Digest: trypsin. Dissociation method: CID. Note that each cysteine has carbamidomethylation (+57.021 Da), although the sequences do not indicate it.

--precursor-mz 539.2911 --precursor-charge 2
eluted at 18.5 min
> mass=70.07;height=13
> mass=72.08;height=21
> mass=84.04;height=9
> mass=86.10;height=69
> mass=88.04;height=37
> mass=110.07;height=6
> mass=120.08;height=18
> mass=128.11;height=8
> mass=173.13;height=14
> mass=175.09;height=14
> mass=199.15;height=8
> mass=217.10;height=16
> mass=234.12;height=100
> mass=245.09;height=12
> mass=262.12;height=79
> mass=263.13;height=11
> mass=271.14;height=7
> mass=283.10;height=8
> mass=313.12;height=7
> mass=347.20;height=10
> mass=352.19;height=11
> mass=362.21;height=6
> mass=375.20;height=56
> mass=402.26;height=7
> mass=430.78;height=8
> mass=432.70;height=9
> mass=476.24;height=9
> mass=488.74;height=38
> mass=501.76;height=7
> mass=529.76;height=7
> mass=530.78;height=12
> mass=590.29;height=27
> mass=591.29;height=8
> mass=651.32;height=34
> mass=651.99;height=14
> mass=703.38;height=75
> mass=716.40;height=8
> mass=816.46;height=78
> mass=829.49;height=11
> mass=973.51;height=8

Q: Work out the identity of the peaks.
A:
347.20: y3
476.24: y4
590.29: y5
703.38: y6
352.19: y6²⁺
816.46: y7
262.12: b2
375.20: b3
245.09: b2-NH3
234.12: a2
530.78: parent-NH3²⁺
84.04: imm. E-H2O
86.10: imm. L/I
120.08: imm. F

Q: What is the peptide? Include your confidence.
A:
1. NFLINETAR 99%

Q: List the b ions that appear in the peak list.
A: b2 and b3.

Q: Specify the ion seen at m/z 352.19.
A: That peak, m/z 352.19, is y6²⁺: the last 6 residues (INETAR), charge 2+.